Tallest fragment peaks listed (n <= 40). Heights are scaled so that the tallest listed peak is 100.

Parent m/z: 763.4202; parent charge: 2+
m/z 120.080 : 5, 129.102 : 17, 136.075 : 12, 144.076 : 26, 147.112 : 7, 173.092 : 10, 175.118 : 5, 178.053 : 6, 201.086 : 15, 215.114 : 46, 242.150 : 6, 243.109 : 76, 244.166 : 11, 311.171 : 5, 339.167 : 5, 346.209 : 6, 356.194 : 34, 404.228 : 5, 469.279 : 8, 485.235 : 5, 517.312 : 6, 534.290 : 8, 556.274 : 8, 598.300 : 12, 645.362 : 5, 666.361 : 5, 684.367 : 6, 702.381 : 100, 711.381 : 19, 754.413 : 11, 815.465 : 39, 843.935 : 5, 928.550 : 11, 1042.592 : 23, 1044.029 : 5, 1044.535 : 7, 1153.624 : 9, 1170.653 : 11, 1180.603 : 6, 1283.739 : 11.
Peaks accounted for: y1-H2O 129.102, y1 147.112, int. QN-CO 215.114, int. QN 243.109, y4 346.209, int. QNI 356.194, b8-NH3(2+) 404.228, int. QNII 469.279, int. PASTGA 485.235, y6 534.290, y8-H2O 684.367, y8 702.381, y9 815.465, y10 928.550, y11 1042.592, y12-NH3 1153.624, y12 1170.653
Rank 1: RGAAQNIIPASTGAAK (strong)
Precursor mass error: -7.5 ppm; Matched intensity: 67%; Bond coverage: 8 of 15; Measured neutral mass: 1524.826 Da; Peptide ends: one end was not made by the enzyme; Residues whose order the peaks leave open: R1-A4, P9-A10, S11-T12, G13-A15

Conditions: Taxon: Mus musculus. The sample: material: keratinocytes; genotype: Cre-inducible TurboID-MAP3K1 transgenic. The protein sample was treated with trypsin for digestion. Acquisition details: instrument Orbitrap Eclipse, fragmentation HCD.